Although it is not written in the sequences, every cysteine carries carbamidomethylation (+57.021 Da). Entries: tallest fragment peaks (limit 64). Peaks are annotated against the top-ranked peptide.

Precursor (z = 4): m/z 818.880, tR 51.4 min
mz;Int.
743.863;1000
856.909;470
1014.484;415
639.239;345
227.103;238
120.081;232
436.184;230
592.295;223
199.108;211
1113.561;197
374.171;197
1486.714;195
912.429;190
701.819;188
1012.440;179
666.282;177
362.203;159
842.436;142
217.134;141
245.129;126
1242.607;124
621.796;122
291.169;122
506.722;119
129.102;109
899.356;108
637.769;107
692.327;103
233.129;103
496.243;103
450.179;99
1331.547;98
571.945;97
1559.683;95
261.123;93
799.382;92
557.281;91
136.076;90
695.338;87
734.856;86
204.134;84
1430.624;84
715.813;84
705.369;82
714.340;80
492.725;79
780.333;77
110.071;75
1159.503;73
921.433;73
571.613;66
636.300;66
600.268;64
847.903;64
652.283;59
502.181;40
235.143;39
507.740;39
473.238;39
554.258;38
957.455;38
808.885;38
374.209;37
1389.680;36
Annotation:
ion	m/z
y2	204.134
y3	291.169
y4	362.203
y6	592.295
y7	705.369
y8	842.436
y9	957.455
y10	1014.484
y10²⁺	507.740
y11	1113.561
y11²⁺	557.281
y12	1242.607
y12²⁺	621.796
y13	1389.680
y13²⁺	695.338
y14	1486.714
y14²⁺	743.863
y14³⁺	496.243
y16²⁺	856.909
y16³⁺	571.613
y17²⁺	921.433
y1-H2O	129.102
y5-H2O	473.238
y14-H2O²⁺	734.856
y15-H2O²⁺	799.382
y16-H2O²⁺	847.903
y17-H2O²⁺	912.429
internal-EP-CO	199.108
internal-PF-CO	217.134
internal-EP	227.103
internal-PY-CO	233.129
internal-PF	245.129
internal-PY	261.123
internal-EPF	374.171
internal-PYL	374.209
internal-PEPFE	600.268
internal-PYLFD	636.300
immonium H	110.071
immonium F	120.081
immonium Y	136.076
y16³⁺+i	571.945
Plausible peptides:
1) KCVDHPYLFDGVEPEPFEVGDHLTEASGK (prob. 0.90)
Mods: only the fixed ones; Matched intensity: 71%; Bond coverage: 14 of 28; Protein: Chromodomain-helicase-DNA-binding protein 1-like (CHD1L, Q86WJ1); Protein's organism: Homo sapiens; Observed mass: 3271.491 Da; Order taken from the database: K1-V12, P14-E15, T24-E25, G28-K29

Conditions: Organism: Homo sapiens. Proteolytic enzyme: trypsin. MS/MS fragmentation: HCD.